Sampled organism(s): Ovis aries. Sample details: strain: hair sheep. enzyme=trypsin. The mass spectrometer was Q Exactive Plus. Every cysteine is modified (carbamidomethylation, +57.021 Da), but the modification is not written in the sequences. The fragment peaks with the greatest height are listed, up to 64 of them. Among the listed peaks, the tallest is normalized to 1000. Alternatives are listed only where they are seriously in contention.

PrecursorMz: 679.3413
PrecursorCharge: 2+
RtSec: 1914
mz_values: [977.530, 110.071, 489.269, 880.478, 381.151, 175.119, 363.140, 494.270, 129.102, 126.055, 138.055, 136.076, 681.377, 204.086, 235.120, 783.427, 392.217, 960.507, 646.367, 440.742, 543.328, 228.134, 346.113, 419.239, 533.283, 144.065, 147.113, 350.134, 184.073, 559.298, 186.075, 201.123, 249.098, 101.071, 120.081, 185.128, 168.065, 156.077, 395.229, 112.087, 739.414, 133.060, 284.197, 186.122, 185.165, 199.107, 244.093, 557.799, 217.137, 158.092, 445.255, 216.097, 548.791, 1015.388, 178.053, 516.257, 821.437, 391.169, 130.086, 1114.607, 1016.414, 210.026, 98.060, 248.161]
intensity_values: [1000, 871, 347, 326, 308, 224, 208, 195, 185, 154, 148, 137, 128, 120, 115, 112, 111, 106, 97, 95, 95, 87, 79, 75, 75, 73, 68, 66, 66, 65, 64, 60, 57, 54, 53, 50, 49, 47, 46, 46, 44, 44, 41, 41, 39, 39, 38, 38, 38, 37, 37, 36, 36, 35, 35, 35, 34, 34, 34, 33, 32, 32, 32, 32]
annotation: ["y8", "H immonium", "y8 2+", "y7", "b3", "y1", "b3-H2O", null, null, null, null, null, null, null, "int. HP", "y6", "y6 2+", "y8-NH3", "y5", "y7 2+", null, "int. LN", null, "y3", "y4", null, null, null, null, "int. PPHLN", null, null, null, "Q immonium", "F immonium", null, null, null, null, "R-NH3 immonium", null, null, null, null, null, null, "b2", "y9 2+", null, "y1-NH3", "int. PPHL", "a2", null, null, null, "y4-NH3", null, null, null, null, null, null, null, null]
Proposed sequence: DQHPPHLNPFR (0.99)
Theoretical neutral mass: 1356.6687 Da | Backbone bonds with an ion: 8 of 10 | Observed mass: 1356.668 Da